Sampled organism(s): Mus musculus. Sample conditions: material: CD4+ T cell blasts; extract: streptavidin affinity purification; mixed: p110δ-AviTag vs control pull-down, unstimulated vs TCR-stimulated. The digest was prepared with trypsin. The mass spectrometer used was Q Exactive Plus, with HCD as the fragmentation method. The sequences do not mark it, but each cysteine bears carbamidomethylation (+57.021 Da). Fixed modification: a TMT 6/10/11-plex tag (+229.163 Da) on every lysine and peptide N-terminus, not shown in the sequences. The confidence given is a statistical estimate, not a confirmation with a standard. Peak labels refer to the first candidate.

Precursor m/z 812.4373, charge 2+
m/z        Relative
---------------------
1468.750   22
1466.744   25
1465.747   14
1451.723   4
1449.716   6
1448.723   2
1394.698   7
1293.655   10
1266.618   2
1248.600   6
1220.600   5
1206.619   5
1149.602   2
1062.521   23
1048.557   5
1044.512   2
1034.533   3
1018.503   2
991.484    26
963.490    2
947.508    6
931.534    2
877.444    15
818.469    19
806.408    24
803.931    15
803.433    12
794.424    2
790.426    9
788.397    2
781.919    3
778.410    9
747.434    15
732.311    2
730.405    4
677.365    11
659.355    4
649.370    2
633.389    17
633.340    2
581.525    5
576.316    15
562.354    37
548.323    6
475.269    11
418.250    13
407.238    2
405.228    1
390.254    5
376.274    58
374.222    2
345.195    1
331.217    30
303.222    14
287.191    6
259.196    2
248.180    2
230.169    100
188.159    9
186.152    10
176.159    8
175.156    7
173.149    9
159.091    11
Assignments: immonium W 159.09, whole tag 230.17, a1 303.22, b1 331.22, y1 376.27, a2 390.25, b2 418.25, b3 475.27, a4 548.32, y2 562.35, b4 576.32, y3 633.39, a5 649.37, b5-H2O 659.36, b5 677.37, y4-NH3 730.41, y4 747.43, a6 778.41, b6-H2O 788.40, prec-H2O^2+ 803.43, prec-NH3^2+ 803.93, b6 806.41, y5 818.47, b7 877.44, y6 947.51, a8 963.49, b8 991.48, a9 1034.53, b9-H2O 1044.51, y7 1048.56, b9 1062.52, y8 1149.60, y9 1206.62, a10 1220.60, b10 1248.60, y10 1293.66
Potential peptides:
#1 TSGTTEANAWK (prob. 99%)
Modified residues: only the fixed ones; Formula: C65[13C]8H116N16[15N]2O23; Theoretical neutral mass: 1622.8670 Da; Precursor mass error: -4.3 ppm; Explained intensity: 77%; Cleavages seen: 10 of 10; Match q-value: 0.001; Source protein: Streptavidin (P22629); Protein's organism: Streptomyces avidinii; Specificity: one end was not made by the enzyme